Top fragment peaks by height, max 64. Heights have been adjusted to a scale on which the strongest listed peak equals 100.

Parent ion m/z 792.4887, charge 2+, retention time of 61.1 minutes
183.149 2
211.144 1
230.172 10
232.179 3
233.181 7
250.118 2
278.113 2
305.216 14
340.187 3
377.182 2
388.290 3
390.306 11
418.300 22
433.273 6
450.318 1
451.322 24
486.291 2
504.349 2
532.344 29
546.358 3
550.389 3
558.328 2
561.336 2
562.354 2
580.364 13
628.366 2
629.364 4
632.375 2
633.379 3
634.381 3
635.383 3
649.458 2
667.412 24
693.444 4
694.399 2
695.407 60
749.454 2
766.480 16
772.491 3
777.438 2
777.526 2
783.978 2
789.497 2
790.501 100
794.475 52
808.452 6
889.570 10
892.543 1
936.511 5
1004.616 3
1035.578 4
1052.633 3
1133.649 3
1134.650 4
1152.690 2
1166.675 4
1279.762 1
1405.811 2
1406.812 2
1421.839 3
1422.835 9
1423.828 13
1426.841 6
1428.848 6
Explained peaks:
* 451.322 = y(1) +K(+304.21)
* 580.364 = y(2) +E
* 693.444 = y(3) +L
* 790.501 = y(4) +P
* 889.570 = y(5) +V
* 1052.633 = y(6) +Y
* 1166.675 = y(7) +N
* 418.300 = b(1) +(+304.21)-L
* 532.344 = b(2) +N
* 695.407 = b(3) +Y
* 794.475 = b(4) +V
* 1004.616 = b(6) +PL
* 1133.649 = b(7) +E
* 562.354 = y(2)-H2O
* 772.491 = y(4)-H2O
* 390.306 = a(1)
* 504.349 = a(2)
* 667.412 = a(3)
* 766.480 = a(4)
* 783.978 = p-NH3^2+
* 183.149 = int PL-CO
* 211.144 = int PL
* 250.118 = int NY-CO
* 278.113 = int NY
* 340.187 = int PLE
* 377.182 = int NYV
* 305.216 = cleaved tag
* 1134.650 = b(7) iso1
Assignment: (+304.21)-LNYVPLEK(+304.21)
Confidence: confident, 99%
Mods: a TMTpro tag on the N-terminus and a TMTpro tag on K8; Molecular formula: C62[13C]14H124N12[15N]4O19; Monoisotopic mass: 1582.9580 Da; Explained intensity: 76%; Cleavages seen: 7 of 7

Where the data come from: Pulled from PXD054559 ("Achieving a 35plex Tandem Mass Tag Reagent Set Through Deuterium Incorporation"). The sample originates from Homo sapiens. Experimental condition: material: cells. For digestion, trypsin was used. Fragmentation technique: HCD.